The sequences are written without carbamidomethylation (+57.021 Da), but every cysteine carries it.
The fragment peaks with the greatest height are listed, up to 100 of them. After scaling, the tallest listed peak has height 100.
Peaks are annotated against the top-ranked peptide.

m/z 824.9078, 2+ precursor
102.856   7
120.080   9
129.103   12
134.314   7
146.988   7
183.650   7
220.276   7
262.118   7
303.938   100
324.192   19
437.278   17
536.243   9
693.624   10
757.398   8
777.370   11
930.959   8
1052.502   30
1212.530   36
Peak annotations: 1212.530 y9, 1052.502 y8, 324.192 b3, 437.278 b4, 129.103 y1-H2O, 777.370 y6, 536.243 y4, 120.080 immonium F
Plausible peptides:
- (pyro)-QVLLCFQQLMEEK 90%
Modified residues: cyclisation to pyroglutamate on the N-terminus; Calculated mass: 1647.8001 Da; Precursor error: +0.6 ppm; Share of listed intensity explained: 46%; Cleavages seen: 5 of 12; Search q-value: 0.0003; Taxon: Mus musculus; Order not fixed by the main ion series: Q1-L3, F6-Q7, Q8-L9, M10-K13

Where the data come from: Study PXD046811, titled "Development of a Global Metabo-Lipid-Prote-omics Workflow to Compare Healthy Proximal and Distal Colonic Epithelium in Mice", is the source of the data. Sample organism: Mus musculus. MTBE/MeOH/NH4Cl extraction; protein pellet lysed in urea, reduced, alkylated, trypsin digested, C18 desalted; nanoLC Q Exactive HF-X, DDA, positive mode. The sample: genotype: wild type; health: healthy. The peptides come from proteins digested with trypsin. Recorded with HCD fragmentation (instrument: Q Exactive HF-X).